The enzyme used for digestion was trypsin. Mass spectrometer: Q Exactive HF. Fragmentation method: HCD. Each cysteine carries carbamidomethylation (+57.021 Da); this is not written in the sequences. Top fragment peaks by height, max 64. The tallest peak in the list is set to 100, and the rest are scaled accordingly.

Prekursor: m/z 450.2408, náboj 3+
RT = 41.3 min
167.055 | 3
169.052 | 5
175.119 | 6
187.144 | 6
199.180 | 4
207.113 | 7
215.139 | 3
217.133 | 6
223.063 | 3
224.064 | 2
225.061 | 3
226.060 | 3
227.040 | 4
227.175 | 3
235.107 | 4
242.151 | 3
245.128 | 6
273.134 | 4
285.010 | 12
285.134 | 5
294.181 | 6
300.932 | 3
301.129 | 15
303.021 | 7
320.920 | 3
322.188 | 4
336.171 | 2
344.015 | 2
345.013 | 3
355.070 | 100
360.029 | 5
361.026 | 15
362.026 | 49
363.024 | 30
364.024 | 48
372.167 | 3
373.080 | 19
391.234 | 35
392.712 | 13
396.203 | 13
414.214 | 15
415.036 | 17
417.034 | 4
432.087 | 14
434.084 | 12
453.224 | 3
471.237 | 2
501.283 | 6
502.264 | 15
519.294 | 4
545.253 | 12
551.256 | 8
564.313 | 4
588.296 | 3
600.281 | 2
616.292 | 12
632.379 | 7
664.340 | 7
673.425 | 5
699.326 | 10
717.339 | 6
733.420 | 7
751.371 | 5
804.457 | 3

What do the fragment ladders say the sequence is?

The precursor is at m/z 450.2408, its charge is 3+, and its neutral mass is 1347.701 Da.

y series from the C-terminal end, starting value H2O + H+ (19.018):
y2 294.181: +275.163 = possibly F + K
y3 391.234: +97.053 = P
y4 519.294: +128.060 = Q
y5 632.379: +113.085 = L/I
y6 733.420: +101.041 = T
y7 804.457: +71.037 = A
Interval from the last y ion to the full peptide (MH+): 544.25 = a gap that this step does not resolve

Series: b; read from: N-terminus; start: a proton (1.007):
b2 301.129: +300.122 = possibly H + Y, or N + W
b3 414.214: +113.085 = L/I
b4 545.253: +131.039 = M
b5 616.292: +71.039 = A
b6 717.339: +101.047 = T

From these steps alone: <300.122>LMATLQP<275.163>. Read L as L or I.

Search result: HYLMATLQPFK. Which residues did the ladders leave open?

HY accounts for the 300.122 gap (calc. 300.122).
FK accounts for the 275.163 gap (calc. 275.163).
The peptide's calculated mass is 1347.701 Da.

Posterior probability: 0.99
Peak assignments: 294.181 is y2+; 391.234 is y3+; 519.294 is y4+; 632.379 is y5+; 733.420 is y6+; 804.457 is y7+; 301.129 is b2+; 414.214 is b3+; 545.253 is b4+; 273.134 is b4++; 616.292 is b5+; 717.339 is b6+; 501.283 is y4-H2O+; 502.264 is y4-NH3+; 396.203 is b3-H2O+; 699.326 is b6-H2O+; 588.296 is a5+